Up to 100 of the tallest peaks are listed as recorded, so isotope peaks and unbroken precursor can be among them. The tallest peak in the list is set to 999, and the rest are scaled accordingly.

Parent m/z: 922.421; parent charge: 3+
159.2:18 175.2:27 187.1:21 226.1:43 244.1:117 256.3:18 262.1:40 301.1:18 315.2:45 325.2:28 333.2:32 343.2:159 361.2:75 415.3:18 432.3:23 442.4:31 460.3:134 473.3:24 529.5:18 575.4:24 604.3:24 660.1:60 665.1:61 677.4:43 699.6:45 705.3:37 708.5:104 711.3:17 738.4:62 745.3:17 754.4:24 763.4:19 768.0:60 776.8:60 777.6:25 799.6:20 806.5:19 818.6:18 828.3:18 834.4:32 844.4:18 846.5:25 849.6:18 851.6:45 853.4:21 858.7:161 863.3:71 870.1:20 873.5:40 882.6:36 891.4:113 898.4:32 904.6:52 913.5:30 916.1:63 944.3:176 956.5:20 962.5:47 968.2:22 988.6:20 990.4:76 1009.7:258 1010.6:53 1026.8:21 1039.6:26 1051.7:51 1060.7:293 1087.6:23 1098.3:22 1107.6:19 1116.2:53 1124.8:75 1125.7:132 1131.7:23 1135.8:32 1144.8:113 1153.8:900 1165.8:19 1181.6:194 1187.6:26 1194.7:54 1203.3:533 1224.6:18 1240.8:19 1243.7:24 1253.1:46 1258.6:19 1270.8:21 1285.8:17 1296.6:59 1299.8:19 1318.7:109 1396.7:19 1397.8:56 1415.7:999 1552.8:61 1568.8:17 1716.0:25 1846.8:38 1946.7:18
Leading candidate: SSSVVGETMGDYHPHGDSAIYDTLAR (0.99)
Modifications: none
Theoretical neutral mass: 2764.2399 Da
Share of listed intensity explained: 69%
Cleavages seen: 14 of 25
Neutral mass: 2764.241 Da
Order taken from the database: V5-E7, T8-M9, G16-D17, S18-A19, D22-R26
Labelled peaks: 244.1 b3-H2O | 262.1 b3 | 333.2 a4 | 343.2 b4-H2O | 361.2 b4 | 432.3 a5 | 460.3 y4 or b5 | 575.4 y5 | 660.1 y12²⁺ | 708.5 y13²⁺ | 738.4 y6 | 768.0 y14-H2O²⁺ | 851.6 y7 | 858.7 y15²⁺ | 904.6 y8-H2O | 913.5 b18-H2O²⁺ | 916.1 y16²⁺ | 944.3 y17²⁺ | 1009.7 y9 | 1010.6 y9 isotope | 1060.7 y19²⁺ | 1116.2 y20-H2O²⁺ | 1144.8 b22-H2O²⁺ or y21-H2O²⁺ | 1153.8 y21²⁺ or b22²⁺ | 1181.6 y11 | 1203.3 y22²⁺ | 1243.7 y23-H2O²⁺ | 1318.7 y12 | 1397.8 y13-H2O | 1415.7 y13 | 1552.8 y14

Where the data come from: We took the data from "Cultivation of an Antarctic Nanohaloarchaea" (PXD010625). Experimental condition: run type: fraction series; organism: Candidatus Nanohaloarchaeum antarcticus with Halorubrum lacusprofundi (enrichment co-culture); material: cells (whole cell protein extract); extract: SDS-PAGE gel slice, in-gel trypsin digest; fraction: gel slice 95-175 kDa. The proteins underwent trypsin digestion. Instrument | Orbitrap Fusion Lumos. Fragment masses are of low resolution, good to about 0.5 m/z.